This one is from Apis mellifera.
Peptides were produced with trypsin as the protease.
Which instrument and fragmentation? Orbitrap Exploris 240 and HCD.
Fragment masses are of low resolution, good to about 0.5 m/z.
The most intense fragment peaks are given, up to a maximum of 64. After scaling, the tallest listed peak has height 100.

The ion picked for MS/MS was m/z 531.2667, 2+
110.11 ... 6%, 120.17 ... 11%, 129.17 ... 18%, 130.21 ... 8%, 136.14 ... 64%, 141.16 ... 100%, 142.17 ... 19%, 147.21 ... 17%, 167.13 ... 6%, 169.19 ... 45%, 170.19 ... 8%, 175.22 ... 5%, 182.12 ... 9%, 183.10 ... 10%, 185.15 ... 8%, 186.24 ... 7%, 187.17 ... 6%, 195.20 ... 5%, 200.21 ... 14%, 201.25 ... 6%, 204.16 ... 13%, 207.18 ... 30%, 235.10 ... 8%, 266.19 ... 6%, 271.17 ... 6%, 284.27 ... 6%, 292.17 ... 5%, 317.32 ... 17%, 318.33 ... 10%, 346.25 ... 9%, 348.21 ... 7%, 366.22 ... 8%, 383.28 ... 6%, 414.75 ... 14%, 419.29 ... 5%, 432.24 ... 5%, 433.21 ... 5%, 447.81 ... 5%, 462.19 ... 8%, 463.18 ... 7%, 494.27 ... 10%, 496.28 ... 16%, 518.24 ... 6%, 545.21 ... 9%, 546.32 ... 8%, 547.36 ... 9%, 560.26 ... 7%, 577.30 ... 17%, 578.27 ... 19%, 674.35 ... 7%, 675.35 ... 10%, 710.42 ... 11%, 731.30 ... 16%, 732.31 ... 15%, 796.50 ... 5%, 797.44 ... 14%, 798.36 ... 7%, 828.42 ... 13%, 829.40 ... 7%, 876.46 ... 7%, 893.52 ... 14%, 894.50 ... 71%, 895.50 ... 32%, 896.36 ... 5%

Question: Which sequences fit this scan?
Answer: APPSYNDLGK
Posterior probability: 0.99
Other contenders: none

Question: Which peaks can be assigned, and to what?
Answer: {"147.21": "y1 +K", "204.16": "y2 +G", "317.32": "y3 +L", "432.24": "y4 +D", "546.32": "y5 +N", "796.50": "y7 +SY", "893.52": "y8 +P", "169.19": "b2 +AP", "266.19": "b3 +P", "129.17": "y1-H2O", "876.46": "y8-NH3", "141.16": "a2", "136.14": "imm Y"}